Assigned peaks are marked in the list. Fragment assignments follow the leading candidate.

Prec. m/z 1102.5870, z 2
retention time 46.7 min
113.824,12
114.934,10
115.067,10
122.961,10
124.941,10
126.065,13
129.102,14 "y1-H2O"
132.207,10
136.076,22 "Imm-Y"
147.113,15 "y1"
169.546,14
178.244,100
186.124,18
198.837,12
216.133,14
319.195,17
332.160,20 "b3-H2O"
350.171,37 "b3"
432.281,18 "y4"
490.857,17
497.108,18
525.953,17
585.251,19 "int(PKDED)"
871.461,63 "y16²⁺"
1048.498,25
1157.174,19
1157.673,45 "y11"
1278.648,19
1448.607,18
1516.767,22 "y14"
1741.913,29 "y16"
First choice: YVSLPKDEDPLTVSLDTAIK
Confidence in the match: probable
Elemental formula: C99H162N22O34; Error: -1.3 ppm; Intensity explained: 44%; Cleavages seen: 6 of 19; Protein: DNA topoisomerase 1 (topA, A0A2D3L6X6)

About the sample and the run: The sample material stems from Prevotella intermedia ATCC 25611 = DSM 20706. Sample conditions: strain: ATCC 25611. Enzyme used for proteolysis: trypsin. Instrument = Orbitrap Fusion Lumos.